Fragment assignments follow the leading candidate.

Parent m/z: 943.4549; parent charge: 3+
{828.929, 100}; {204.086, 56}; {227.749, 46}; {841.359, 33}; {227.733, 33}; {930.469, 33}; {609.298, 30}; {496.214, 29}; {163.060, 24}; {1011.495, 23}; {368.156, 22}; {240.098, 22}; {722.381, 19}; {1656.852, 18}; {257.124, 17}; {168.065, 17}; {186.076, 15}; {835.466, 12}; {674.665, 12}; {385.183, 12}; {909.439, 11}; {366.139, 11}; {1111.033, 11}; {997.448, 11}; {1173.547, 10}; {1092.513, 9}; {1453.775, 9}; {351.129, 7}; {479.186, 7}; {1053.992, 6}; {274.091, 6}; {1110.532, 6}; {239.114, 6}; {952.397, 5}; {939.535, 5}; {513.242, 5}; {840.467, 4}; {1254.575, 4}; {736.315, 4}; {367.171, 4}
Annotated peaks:
ion	m/z
y7	841.359
y16(2+)	997.448
y17(2+)	1053.992
y18(2+)	1110.532
b2	240.098
b3	368.156
b4	496.214
b5	609.298
b6	722.381
b7	835.466
y8-NH3	952.397
b3-NH3	351.129
b4-NH3	479.186
int(QQQ)	385.183
int(QQQQ)	513.242
int(PQQNHM)	736.315
y18(2+) iso1	1111.033
Hits: {"[Gln->pyro-Glu]-QQQQLLIQQQQQQQQQPQQNHMS": 0.90}
Modified residues: cyclisation to pyroglutamate on the N-terminus; Molecular formula: C116H186N40O41S; Theoretical neutral mass: 2827.3420 Da; Explained intensity: 34%; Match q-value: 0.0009; Precursor neutral mass: 2827.343 Da; Stretches of unproven order: Q1-Q2, P17-S23

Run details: Proteolysis was carried out with trypsin. The technique used to fragment the peptides was HCD.